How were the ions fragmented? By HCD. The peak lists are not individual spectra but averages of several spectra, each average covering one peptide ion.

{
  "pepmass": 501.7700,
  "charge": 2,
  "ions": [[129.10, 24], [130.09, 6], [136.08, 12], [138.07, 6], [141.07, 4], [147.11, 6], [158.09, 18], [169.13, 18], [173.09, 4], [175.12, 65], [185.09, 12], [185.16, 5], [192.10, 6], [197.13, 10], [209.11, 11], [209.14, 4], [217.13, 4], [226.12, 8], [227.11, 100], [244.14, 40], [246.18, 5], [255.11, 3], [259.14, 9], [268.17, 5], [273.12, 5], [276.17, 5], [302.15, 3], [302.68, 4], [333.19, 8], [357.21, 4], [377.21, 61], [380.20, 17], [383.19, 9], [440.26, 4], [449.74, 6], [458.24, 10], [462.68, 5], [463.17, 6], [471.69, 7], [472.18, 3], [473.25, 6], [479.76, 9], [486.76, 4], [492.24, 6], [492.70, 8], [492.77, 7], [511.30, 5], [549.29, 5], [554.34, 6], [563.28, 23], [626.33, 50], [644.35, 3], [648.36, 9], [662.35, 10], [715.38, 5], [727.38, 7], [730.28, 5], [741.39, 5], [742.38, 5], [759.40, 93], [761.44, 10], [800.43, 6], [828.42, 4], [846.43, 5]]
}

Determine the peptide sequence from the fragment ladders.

For the precursor at m/z 501.7700 in charge state 2+, the neutral mass is 1001.525 Da.

y series from the C-terminal end, starting value H2O + H+ (19.018):
y1 175.12: +156.10 = R
y2 276.17: +101.05 = T
y3 377.21: +101.04 = T
y4 492.24: +115.03 = D
y5 563.28: +71.04 = A
y6 662.35: +99.07 = V
y7 759.40: +97.05 = P
What remains between the final y ion and the whole peptide (MH+)? 243.13 = tentatively D + K, or R + S, order unknown

b series | from N-terminus | start H+ (1.007):
b2 244.14: +243.13 = tentatively D + K, or R + S, order unknown
b4 440.26: +196.12 = tentatively P + V, order unknown
b5 511.30: +71.04 = A
b6 626.33: +115.03 = D
b7 727.38: +101.05 = T
b8 828.42: +101.04 = T
Spacing between the final b ion and MH+ minus water: 156.10 = R

Putting the steps together: [243.13]PVADTTR. This is not a full sequence.

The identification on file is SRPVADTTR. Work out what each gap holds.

The gap of 243.13 is SR, calculated 243.133.
Whole peptide: calculated 1001.525 Da, measured 1001.525.

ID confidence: confident
Assigned peaks: y1-NH3 158.09 | internal-PV-CO 169.13 | y1 175.12 | internal-PV 197.13 | b2-NH3 227.11 | b2 244.14 | y2-NH3 259.14 | internal-PVA 268.17 | y2 276.17 | y3 377.21 | y7²⁺ 380.20 | internal-PVAD 383.19 | b4 440.26 | y8-NH3²⁺ 449.74 | y4 492.24 | precursor-H2O²⁺ 492.77 | b5 511.30 | y5 563.28 | b6 626.33 | y6 662.35 | b7 727.38 | y7-H2O 741.39 | y7-NH3 742.38 | y7 759.40 | a8 800.43 | b8 828.42